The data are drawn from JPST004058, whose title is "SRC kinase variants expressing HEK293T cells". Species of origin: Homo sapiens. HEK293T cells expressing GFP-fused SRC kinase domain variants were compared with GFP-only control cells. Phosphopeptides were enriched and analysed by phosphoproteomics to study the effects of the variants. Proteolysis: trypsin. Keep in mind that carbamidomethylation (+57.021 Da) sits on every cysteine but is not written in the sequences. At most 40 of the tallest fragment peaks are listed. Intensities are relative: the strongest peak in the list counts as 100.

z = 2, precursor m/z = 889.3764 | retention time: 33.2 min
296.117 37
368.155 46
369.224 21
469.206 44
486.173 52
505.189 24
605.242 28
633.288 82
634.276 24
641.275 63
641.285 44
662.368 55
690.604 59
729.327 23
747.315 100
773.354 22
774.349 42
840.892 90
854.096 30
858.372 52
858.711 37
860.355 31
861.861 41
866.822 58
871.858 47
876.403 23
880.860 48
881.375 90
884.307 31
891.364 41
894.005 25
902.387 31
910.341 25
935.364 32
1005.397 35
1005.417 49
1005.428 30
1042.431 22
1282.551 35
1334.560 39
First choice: GYFEYIEENKY(+79.97)SR
Est. probability: 55%
Other possibilities: GYFEYIEENKYS(+79.97)R (confidence 45%)
Source protein: Heterogeneous nuclear ribonucleoprotein U (HNRNPU, Q00839); Residues: 256-268; Species: Homo sapiens; Neutral mass: 1776.738 Da
Fragment annotation, assuming the first:
368.155	b3+
486.173	internal-NKY(+79.97)
641.275	y9++
747.315	y5+
880.860	parent-NH3++
902.387	b7+
1005.397	y7+